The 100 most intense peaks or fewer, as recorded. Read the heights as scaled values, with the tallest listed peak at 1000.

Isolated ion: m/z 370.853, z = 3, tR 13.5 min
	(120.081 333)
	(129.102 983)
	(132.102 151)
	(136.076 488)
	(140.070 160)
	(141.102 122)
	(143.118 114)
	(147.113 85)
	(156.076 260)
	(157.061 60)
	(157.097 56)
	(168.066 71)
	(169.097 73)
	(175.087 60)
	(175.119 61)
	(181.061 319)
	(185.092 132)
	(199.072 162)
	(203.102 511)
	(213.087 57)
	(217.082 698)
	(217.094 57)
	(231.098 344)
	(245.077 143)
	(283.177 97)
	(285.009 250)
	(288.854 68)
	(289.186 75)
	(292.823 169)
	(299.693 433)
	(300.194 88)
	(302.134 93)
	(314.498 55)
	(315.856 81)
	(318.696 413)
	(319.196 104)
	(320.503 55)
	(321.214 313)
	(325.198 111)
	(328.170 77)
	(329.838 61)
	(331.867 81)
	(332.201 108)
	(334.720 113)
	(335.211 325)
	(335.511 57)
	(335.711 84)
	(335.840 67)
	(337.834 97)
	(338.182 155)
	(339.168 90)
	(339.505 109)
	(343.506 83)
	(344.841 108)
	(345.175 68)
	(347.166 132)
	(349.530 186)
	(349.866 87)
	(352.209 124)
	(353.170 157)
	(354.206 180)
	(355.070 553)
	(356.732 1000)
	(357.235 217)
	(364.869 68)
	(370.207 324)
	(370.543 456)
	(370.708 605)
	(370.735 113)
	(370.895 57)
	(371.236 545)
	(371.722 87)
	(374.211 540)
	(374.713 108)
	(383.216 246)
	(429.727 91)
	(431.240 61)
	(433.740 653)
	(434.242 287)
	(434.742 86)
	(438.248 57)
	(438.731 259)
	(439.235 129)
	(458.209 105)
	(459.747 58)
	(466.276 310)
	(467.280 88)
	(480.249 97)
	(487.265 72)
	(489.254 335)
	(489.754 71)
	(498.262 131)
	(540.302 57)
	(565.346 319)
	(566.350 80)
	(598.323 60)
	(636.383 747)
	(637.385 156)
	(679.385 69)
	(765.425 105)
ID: DETEAVKRY
Probability: 99%
Mods: none
Elemental formula: C47H75N13O18
Monoisotopic mass: 1109.5353 Da
Matched intensity: 32%
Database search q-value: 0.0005
Observed mass: 1109.537 Da
Residues whose order the peaks leave open: R8-Y9
Assigned peaks:
- y2 +RY, 338.18
- y3 +K, 466.28
- y4 +V, 565.35
- y4^2, 283.18
- y5 +A, 636.38
- y5^2, 318.70
- y6 +E, 765.43
- y6^2, 383.22
- y7^2 +T, 433.74
- y8^2 +E, 498.26
- b2 +DE, 245.08
- y6-H2O^2, 374.21
- y8-H2O^2, 489.25
- a2, 217.08
- int TEA, 302.13
- imm(Y), 136.08
- y5^2 isotope, 319.20
- y6-H2O^2 isotope, 374.71
- y7^2 isotope, 434.24
- y7^2 2nd isotope, 434.74
- y3 isotope, 467.28
- y8-H2O^2 isotope, 489.75
- y4 isotope, 566.35
- y5 isotope, 637.39

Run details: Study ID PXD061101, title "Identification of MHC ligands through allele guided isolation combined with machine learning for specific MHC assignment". The sample material stems from Homo sapiens. The study tests how the acetonitrile concentration used to elute MHC class I ligands from C18 cartridges changes which ligands are recovered, including modified peptides and allele-specific ligands. Immunoprecipitated MHC eluates from one cell line lysate were split and eluted with 5%, 20%, 35%, 50% acetonitrile or a sequential mix. The data also support a new MHC class I ligand prediction algorithm. The sample: strain: LP-1; material: cell line MHC class I immunopeptides; extract: 35% acetonitrile C18 elution. These are peptides measured without any protease digest. Measured on Q Exactive (HCD).